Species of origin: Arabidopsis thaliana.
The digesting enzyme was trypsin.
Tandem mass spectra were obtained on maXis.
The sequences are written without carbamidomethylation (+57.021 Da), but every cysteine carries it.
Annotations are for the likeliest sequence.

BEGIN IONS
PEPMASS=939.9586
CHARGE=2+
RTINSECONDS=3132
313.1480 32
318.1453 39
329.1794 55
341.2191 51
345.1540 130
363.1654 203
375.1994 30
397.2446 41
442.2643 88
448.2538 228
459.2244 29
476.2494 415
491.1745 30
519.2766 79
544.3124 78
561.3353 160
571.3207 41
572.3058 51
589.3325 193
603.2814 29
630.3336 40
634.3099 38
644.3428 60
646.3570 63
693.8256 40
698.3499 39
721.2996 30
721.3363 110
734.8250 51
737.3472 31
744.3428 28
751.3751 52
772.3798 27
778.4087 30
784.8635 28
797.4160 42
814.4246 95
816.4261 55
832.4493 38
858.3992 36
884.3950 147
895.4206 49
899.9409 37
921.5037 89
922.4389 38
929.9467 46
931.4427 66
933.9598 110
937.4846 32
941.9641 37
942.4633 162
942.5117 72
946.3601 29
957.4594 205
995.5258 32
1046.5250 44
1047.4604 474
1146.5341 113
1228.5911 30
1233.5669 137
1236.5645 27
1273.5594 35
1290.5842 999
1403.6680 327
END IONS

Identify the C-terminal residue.
K, lysine.

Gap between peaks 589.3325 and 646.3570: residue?
The spacing comes out at 57.0245. That corresponds to glycine (G), residue mass 57.0215.

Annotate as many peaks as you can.
519.2766 (y5); 634.3099 (y6 +D); 721.3363 (y7 +S); 884.3950 (y8 +Y); 1047.4604 (y9 +Y); 1146.5341 (y10 +V); 1233.5669 (y11 +S); 1290.5842 (y12 +G); 1403.6680 (y13 +I); 363.1654 (b3 +FTN); 476.2494 (b4 +L); 589.3325 (b5 +I); 646.3570 (b6 +G); 832.4493 (b8 +SV); 995.5258 (b9 +Y); 1273.5594 (y12-17); 693.8256 (y13-17^2+); 345.1540 (b3-18); 459.2244 (b4-17); 571.3207 (b5-18); 572.3058 (b5-17); 1228.5911 (b11-17); 448.2538 (a4); 561.3353 (a5); 931.4427 (precursor-17^2+); 329.1794 (int(TNL)); 341.2191 (int(NLI)); 442.2643 (int(TNLI))

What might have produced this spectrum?
FTNLIGSVYYSDGDTVK (99%)

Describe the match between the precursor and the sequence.
Against the calculated m/z of 939.9596, the error is -1.1 ppm.

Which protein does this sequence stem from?
Ribonuclease (AXX17_At5g61290, A0A178UKN7), residues 305 to 321.

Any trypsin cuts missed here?
Count: 0.

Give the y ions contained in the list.
y5, y6, y7, y8, y9, y10, y11, y12 and y13.